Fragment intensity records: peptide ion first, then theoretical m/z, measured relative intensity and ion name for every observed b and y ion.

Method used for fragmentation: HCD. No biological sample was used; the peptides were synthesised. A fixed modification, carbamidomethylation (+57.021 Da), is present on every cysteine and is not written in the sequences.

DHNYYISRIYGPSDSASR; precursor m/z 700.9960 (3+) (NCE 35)
[
• mz=175.1190 int=939 [y1]
• mz=253.0931 int=999 [b2]
• mz=262.1510 int=30 [y2]
• mz=268.1272 int=20 [y5^2+]
• mz=360.1696 int=40 [y7^2+]
• mz=367.1360 int=230 [b3]
• mz=420.2201 int=360 [y4]
• mz=525.2436 int=60 [b8^2+]
• mz=530.1994 int=40 [b4]
• mz=535.2471 int=20 [y5]
• mz=604.8046 int=50 [y11^2+]
• mz=622.2791 int=30 [y6]
• mz=648.3206 int=130 [y12^2+]
• mz=704.8626 int=150 [y13^2+]
• mz=719.3318 int=50 [y7]
• mz=776.3533 int=130 [y8]
• mz=786.3943 int=230 [y14^2+]
• mz=867.9259 int=290 [y15^2+]
• mz=924.9474 int=400 [y16^2+]
• mz=939.4166 int=50 [y9]
• mz=1052.5007 int=50 [y10]
]

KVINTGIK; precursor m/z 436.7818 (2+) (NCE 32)
[
• mz=147.1128 int=226 [y1]
• mz=228.1707 int=62 [b2]
• mz=260.1969 int=62 [y2]
• mz=317.2183 int=113 [y3]
• mz=341.2547 int=21 [b3]
• mz=418.2660 int=196 [y4]
• mz=532.3090 int=237 [y5]
• mz=613.3668 int=72 [b6]
• mz=645.3930 int=999 [y6]
• mz=726.4509 int=62 [b7]
• mz=744.4614 int=752 [y7]
]

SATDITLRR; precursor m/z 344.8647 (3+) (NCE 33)
[
• mz=159.0764 int=140 [b2]
• mz=175.1190 int=999 [y1]
• mz=273.1795 int=120 [y4^2+]
• mz=329.7216 int=729 [y5^2+]
• mz=387.2350 int=140 [y6^2+]
• mz=437.7589 int=470 [y7^2+]
• mz=444.3041 int=50 [y3]
• mz=473.2774 int=100 [y8^2+]
• mz=545.3518 int=150 [y4]
]

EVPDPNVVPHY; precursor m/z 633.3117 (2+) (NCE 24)
[
• mz=229.1183 int=60 [b2]
• mz=319.1401 int=10 [y2]
• mz=413.2163 int=150 [y7^2+]
• mz=416.1928 int=80 [y3]
• mz=470.7298 int=10 [y8^2+]
• mz=515.2612 int=70 [y4]
• mz=519.2562 int=999 [y9^2+]
• mz=825.4254 int=150 [y7]
• mz=940.4523 int=20 [y8]
• mz=1037.5051 int=170 [y9]
]

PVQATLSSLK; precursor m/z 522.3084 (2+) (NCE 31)
[
• mz=147.1128 int=90 [y1]
• mz=197.1284 int=440 [b2]
• mz=260.1969 int=40 [y2]
• mz=325.1870 int=230 [b3]
• mz=347.2289 int=80 [y3]
• mz=396.2242 int=70 [b4]
• mz=424.2478 int=20 [y8^2+]
• mz=434.2609 int=160 [y4]
• mz=473.7820 int=20 [y9^2+]
• mz=497.2718 int=30 [b5]
• mz=547.3450 int=90 [y5]
• mz=610.3559 int=20 [b6]
• mz=648.3926 int=200 [y6]
• mz=719.4298 int=509 [y7]
• mz=847.4883 int=999 [y8]
• mz=946.5568 int=310 [y9]
]

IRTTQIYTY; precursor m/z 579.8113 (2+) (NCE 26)
[
• mz=182.0812 int=410 [y1]
• mz=270.1924 int=20 [b2]
• mz=283.1288 int=789 [y2]
• mz=300.6768 int=40 [b5^2+]
• mz=357.2189 int=80 [b6^2+]
• mz=438.7505 int=110 [b7^2+]
• mz=446.1922 int=110 [y3]
• mz=472.2878 int=20 [b4]
• mz=489.2744 int=390 [b8^2+]
• mz=600.3464 int=280 [b5]
• mz=713.4304 int=879 [b6]
• mz=876.4938 int=999 [b7]
• mz=977.5414 int=380 [b8]
]

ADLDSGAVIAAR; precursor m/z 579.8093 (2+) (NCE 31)
[
• mz=175.1190 int=80 [y1]
• mz=187.0713 int=290 [b2]
• mz=246.1561 int=80 [y2]
• mz=300.1554 int=140 [b3]
• mz=317.1932 int=240 [y3]
• mz=415.1823 int=130 [b4]
• mz=430.2773 int=410 [y4]
• mz=486.7773 int=30 [y10^2+]
• mz=502.2144 int=60 [b5]
• mz=529.3456 int=390 [y5]
• mz=559.2358 int=30 [b6]
• mz=600.3828 int=250 [y6]
• mz=657.4042 int=659 [y7]
• mz=729.3414 int=20 [b8]
• mz=744.4363 int=979 [y8]
• mz=842.4254 int=40 [b9]
• mz=859.4632 int=999 [y9]
• mz=972.5472 int=150 [y10]
• mz=984.4996 int=20 [b11]
• mz=1087.5742 int=30 [y11]
]

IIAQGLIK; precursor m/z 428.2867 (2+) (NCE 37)
[
• mz=147.1128 int=410 [y1]
• mz=227.1754 int=250 [b2]
• mz=260.1969 int=529 [y2]
• mz=298.2125 int=20 [b3]
• mz=373.2809 int=110 [y3]
• mz=430.3024 int=450 [y4]
• mz=483.2926 int=170 [b5]
• mz=558.3610 int=130 [y5]
• mz=629.3981 int=999 [y6]
• mz=742.4822 int=260 [y7]
]

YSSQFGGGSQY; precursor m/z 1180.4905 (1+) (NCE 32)
[
• mz=182.0812 int=40 [y1]
• mz=251.1026 int=649 [b2]
• mz=310.1397 int=559 [y2]
• mz=338.1347 int=80 [b3]
• mz=397.1718 int=190 [y3]
• mz=454.1932 int=140 [y4]
• mz=466.1932 int=599 [b4]
• mz=511.2147 int=160 [y5]
• mz=568.2361 int=999 [y6]
• mz=613.2617 int=410 [b5]
• mz=670.2831 int=190 [b6]
• mz=715.3046 int=709 [y7]
• mz=727.3046 int=90 [b7]
• mz=784.3260 int=170 [b8]
• mz=843.3632 int=100 [y8]
• mz=871.3581 int=180 [b9]
• mz=930.3952 int=60 [y9]
• mz=999.4166 int=80 [b10]
]

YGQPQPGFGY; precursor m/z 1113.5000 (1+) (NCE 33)
[
• mz=182.0812 int=20 [y1]
• mz=221.0921 int=20 [b2]
• mz=239.1026 int=40 [y2]
• mz=349.1506 int=150 [b3]
• mz=386.1711 int=70 [y3]
• mz=443.1925 int=30 [y4]
• mz=446.2034 int=50 [b4]
• mz=540.2453 int=999 [y5]
• mz=574.2620 int=60 [b5]
• mz=668.3038 int=10 [y6]
• mz=765.3566 int=90 [y7]
• mz=875.4046 int=30 [b8]
]

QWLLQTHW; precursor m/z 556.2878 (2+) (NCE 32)
[
• mz=205.0972 int=140 [y1]
• mz=315.1452 int=190 [b2]
• mz=342.1561 int=939 [y2]
• mz=342.6768 int=50 [y5^2+]
• mz=399.2189 int=40 [y6^2+]
• mz=428.2292 int=140 [b3]
• mz=443.2037 int=599 [y3]
• mz=454.2429 int=180 [b7^2+]
• mz=541.3133 int=30 [b4]
• mz=571.2623 int=579 [y4]
• mz=669.3719 int=20 [b5]
• mz=684.3464 int=999 [y5]
• mz=797.4304 int=829 [y6]
• mz=907.4785 int=30 [b7]
• mz=983.5098 int=70 [y7]
]